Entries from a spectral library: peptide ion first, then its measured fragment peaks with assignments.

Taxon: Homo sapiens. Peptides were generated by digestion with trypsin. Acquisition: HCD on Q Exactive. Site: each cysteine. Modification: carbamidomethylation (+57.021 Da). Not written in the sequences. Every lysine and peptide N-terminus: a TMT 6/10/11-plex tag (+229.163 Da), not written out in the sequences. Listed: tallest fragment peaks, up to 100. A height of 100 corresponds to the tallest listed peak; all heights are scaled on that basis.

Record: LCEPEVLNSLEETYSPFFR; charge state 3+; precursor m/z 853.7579
120.081 19 F immonium
136.076 22 Y immonium
155.070 6
166.086 5
169.097 5
173.129 7
175.119 18 y1
183.149 9
184.072 4
185.092 29
187.071 6
195.113 7
201.124 2
202.082 9
211.144 10
217.134 8
227.103 11
228.135 7
230.170 25 tag ion
243.134 5
245.128 7
248.181 6
265.119 5
270.145 5
270.181 24
281.113 5
293.114 6
297.156 14 internal-LNS-H2O
298.104 3
298.176 72
302.099 4
305.161 11 y2-NH3
308.197 24
315.167 6 internal-LNS
315.260 5 a1
322.187 4 y2
326.171 4 internal-PEV
343.254 13 b1
369.213 37
376.276 13
392.196 4 internal-PFF
410.250 8
410.751 11
472.297 11
479.250 5
503.286 14 b2
515.819 5
523.345 12
535.794 4
549.282 15 y4-NH3
563.845 34
564.347 85
566.309 36 y4
570.266 4
585.382 4
604.335 16 a3
627.324 6
632.328 62 b3
636.319 9 y5-NH3
651.404 6
653.342 29 y5
714.426 12
722.440 6
729.381 5 b4
783.445 12
801.457 19
816.404 26 y6
819.494 51
820.497 54
830.427 14 a5
843.451 5
857.420 3
858.424 100 b5
917.450 22 y7
920.530 5
929.500 12 a6
930.510 18
932.577 7
939.479 4 b6-H2O
948.523 12
957.492 68 b6
1028.486 2 y8-H2O
1029.630 9
1030.637 15
1046.494 26 y8
1070.576 26 b7
1111.585 6
1126.684 30
1127.687 63
1140.525 3
1157.521 7 y9-H2O
1175.536 30 y9
1184.627 10 b8
1253.636 8 b9-H2O
1271.650 2 b9
1288.624 7 y10
1337.827 11
1375.661 5 y11
1472.684 2
1489.703 5 y12
Posterior probability: 99%

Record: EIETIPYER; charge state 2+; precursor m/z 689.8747
123.161 1
136.076 11 Y immonium
142.701 2
144.659 2
157.108 3 y1-H2O
158.092 11 y1-NH3
160.145 2
161.312 2
173.150 11
175.119 63 y1
176.159 3
186.153 11
188.159 5
212.103 3
226.119 2
229.118 3
229.166 4
230.170 100 tag ion
233.128 28 internal-PY-CO
241.130 3
241.998 2
243.133 2 internal-IE
248.181 26
261.123 16 internal-PY
269.124 5
283.548 3
287.135 4 y2-NH3
293.113 4 internal-YE
301.208 4
303.221 3
331.217 39 a1
336.094 4
343.254 6
344.214 6
358.228 4
359.212 50 b1
376.275 24
390.166 12 internal-PYE
407.192 4
426.293 3
443.282 3
443.316 3
444.301 16 a2
450.195 5 y3-NH3
454.895 3
456.488 3
459.314 3
471.312 11
472.294 18 b2
492.653 3
500.251 3
504.247 4
530.224 5
547.251 36 y4-NH3
564.277 33 y4
572.360 6
573.343 5 a3
590.371 10
601.340 40 b3
634.788 3
658.356 5
674.394 11 a4
677.362 6 y5
680.869 10 prec-H2O^2
684.375 18 b4-H2O
685.697 3
702.386 71 b4
751.882 3
771.437 6
778.409 12 y6
787.478 10 a5
797.464 20 b5-H2O
815.468 29 b5
907.449 14 y7
982.511 3
1020.535 32 y8
1041.658 4
1046.545 3
1149.581 4
1177.601 4
1179.618 4
1203.591 5
1204.598 5
1206.604 5
1221.615 42
1223.627 44
Posterior probability: 99%